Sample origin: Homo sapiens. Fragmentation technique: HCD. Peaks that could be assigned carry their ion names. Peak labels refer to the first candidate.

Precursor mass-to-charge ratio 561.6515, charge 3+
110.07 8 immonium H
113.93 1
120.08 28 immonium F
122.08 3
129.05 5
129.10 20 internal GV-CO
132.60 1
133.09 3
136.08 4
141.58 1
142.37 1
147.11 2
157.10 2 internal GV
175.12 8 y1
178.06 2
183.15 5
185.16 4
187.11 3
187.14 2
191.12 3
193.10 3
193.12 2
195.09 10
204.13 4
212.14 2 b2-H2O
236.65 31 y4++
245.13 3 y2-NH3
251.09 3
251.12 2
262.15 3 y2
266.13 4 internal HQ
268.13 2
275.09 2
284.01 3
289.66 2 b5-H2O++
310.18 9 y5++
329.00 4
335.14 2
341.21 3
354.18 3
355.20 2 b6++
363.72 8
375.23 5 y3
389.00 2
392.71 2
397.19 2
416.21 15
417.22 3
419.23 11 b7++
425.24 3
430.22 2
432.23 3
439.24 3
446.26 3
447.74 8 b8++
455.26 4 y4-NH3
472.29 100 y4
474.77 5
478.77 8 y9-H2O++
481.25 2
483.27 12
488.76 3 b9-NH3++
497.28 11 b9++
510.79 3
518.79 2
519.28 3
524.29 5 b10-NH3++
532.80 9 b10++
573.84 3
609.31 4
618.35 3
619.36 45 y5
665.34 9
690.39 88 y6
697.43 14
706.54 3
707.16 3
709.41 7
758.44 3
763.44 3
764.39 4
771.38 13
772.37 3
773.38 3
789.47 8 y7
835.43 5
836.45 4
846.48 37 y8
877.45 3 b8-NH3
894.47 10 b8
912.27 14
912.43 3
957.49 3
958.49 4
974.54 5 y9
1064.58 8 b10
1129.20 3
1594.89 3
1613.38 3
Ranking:
1. TKHQTLQGVAFPISR - 95%
Modifications: none
Formula: C75H123N23O21
Error: +3.7 ppm
Share of listed intensity explained: 64%
Cleavages seen: 9 of 14
From protein: Twinfilin-1 (TWF1, Q12792)
Protein's organism: Homo sapiens
Order not shown by the fragments: T1-L6